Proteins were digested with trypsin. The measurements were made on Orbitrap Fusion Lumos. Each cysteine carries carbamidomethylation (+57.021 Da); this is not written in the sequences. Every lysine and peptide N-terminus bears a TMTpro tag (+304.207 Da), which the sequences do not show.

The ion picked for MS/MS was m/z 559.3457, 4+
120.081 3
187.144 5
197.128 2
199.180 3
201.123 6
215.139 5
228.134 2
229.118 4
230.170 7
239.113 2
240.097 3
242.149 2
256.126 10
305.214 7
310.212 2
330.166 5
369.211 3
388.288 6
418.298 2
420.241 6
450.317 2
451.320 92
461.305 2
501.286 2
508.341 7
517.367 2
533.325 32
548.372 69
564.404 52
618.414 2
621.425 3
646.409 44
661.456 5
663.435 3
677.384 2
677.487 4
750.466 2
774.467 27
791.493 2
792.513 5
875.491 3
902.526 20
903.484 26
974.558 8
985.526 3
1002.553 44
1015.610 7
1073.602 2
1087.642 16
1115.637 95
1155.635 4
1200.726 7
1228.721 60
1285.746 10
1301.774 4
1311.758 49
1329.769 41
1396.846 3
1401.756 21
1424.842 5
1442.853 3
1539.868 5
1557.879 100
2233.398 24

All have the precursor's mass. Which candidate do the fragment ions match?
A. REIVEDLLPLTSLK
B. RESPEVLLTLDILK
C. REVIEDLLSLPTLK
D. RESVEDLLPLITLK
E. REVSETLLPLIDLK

RESPEVLLTLDILK (B). Matched fragment ions of the b and y series: 2 for A, 12 for B, 2 for C, 3 for D and 5 for E.

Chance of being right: 99%
Fragment assignments: 451.320 -> y(1), 564.404 -> y(2), 677.487 -> y(3), 792.513 -> y(4), 677.384 -> b(3), 903.484 -> b(5), 1002.553 -> b(6), 1115.637 -> b(7), 1228.721 -> b(8), 1329.769 -> b(9), 1442.853 -> b(10), 1557.879 -> b(11), 985.526 -> b(6)-17, 1311.758 -> b(9)-18, 1424.842 -> b(10)-18, 1539.868 -> b(11)-18, 875.491 -> a(5), 974.558 -> a(6), 1087.642 -> a(7), 1200.726 -> a(8), 1301.774 -> a(9), 187.144 -> int(LT-28), 197.128 -> int(LT-18), 201.123 -> int(EV-28), 215.139 -> int(LT), 229.118 -> int(EV), 330.166 -> int(TLD), 305.214 -> tag ion